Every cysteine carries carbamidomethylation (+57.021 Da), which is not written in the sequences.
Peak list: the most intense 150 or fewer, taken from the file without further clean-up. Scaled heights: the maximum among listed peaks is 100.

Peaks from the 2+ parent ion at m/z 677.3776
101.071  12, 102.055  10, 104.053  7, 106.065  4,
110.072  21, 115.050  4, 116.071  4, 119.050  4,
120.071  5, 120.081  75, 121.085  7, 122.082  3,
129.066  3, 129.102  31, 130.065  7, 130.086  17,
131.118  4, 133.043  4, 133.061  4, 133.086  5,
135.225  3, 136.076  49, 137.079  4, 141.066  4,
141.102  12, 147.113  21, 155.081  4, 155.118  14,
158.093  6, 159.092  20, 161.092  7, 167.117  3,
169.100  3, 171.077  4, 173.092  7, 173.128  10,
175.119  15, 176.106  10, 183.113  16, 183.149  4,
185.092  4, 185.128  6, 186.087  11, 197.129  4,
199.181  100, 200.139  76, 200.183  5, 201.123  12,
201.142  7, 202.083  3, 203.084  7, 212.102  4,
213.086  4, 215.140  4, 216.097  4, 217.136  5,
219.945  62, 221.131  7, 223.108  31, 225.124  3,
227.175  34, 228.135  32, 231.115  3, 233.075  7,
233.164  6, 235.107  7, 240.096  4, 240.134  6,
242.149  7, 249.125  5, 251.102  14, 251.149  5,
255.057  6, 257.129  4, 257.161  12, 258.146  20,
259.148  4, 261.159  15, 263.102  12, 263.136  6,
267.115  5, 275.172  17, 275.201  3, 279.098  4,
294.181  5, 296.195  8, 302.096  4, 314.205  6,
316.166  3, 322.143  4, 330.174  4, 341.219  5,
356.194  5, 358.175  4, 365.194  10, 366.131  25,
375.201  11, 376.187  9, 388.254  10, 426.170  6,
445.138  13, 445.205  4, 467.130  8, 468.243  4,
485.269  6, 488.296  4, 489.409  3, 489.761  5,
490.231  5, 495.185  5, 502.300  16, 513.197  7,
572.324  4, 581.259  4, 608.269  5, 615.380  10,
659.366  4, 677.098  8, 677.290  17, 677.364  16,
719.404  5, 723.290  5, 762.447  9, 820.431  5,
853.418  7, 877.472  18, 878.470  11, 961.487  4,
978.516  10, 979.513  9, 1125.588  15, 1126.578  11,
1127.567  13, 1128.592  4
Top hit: LLSYDFLNIQK, secure, 99%
Elemental formula: C64H100N14O18; Matched intensity: 41%; Protein: Zinc finger protein, putative (PF3D7_1008100, Q8IJW2); Residues: 2767-2777; Taxon: Plasmodium falciparum; Measured neutral mass: 1352.741 Da; Stretches of unproven order: none
Assigned peaks: imm Q = 101.071, imm F = 120.081, imm F isotope = 121.085, y1-H2O = 129.102, y1-NH3 = 130.086, imm Y = 136.076, imm Y isotope = 137.079, y1 = 147.113, a2 = 199.181, a2 isotope = 200.183, b2 = 227.175, y2-H2O = 257.161, y2-NH3 = 258.146, y2-NH3 isotope = 259.148, y2 = 275.172, b3-H2O = 296.195, b3 = 314.205, int LNI = 341.219, int NIQ = 356.194, int SYD = 366.131, int FLN = 375.201, int DFL = 376.187, y3 = 388.254, y4-NH3 = 485.269, int DFLN = 490.231, y4 = 502.300, int SYDF = 513.197, y5 = 615.380, y6 = 762.447, y7 = 877.472, y7 isotope = 878.470, y9 = 1127.567

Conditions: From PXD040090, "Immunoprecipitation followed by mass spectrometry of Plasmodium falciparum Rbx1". Sample origin: Plasmodium falciparum 3D7. Experimental condition: genotype: episomal PfRbx1-myc expression; treatment: Myc-Trap immunoprecipitation; extract: anti-Myc immunoprecipitate eluate. Protease used: trypsin. The instrument in this experiment was Q Exactive HF; ions were fragmented by HCD.